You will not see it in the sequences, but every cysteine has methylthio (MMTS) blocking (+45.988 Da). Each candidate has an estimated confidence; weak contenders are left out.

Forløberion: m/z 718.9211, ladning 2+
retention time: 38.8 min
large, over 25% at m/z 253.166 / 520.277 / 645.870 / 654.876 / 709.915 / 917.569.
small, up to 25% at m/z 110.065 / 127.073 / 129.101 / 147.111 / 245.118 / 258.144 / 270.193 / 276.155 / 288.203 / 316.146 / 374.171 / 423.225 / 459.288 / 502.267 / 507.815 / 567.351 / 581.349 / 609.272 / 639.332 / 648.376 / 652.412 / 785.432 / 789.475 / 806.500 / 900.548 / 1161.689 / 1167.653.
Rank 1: IRPSVVHKPFEK
How sure: confident
PTMs: none
Elemental formula: C67H109N19O16
Error: -1.6 ppm
Bonds covered: 7 of 11
Source protein: Homogentisate 1,2-dioxygenase (HPBE_LOCUS912, A0A183F419)
Precursor neutral mass: 1435.828 Da
Annotation:
  147.111 y1+
  276.155 y2+
  423.225 y3+
  520.277 y4+
  648.376 y5+
  785.432 y6+
  1167.653 y10+
  270.193 b2+
  652.412 b6+
  789.475 b7+
  917.569 b8+
  459.288 b8++
  507.815 b9++
  1161.689 b10+
  581.349 b10++
  645.870 b11++
  129.101 y1-H2O+
  258.144 y2-H2O+
  502.267 y4-H2O+
  253.166 b2-NH3+
  900.548 b8-NH3+
  709.915 precursor-H2O++
  374.171 int PFE

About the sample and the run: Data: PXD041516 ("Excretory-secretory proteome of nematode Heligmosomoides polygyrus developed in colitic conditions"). Species of origin: Heligmosomoides polygyrus bakeri. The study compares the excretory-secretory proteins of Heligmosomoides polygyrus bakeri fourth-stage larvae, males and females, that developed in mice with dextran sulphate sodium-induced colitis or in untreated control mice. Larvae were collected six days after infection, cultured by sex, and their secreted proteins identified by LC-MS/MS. The sample: material: excretory-secretory products; time: L4 stage (6 days post infection). Protease for the digest: trypsin. Acquisition was done on LTQ Orbitrap Elite.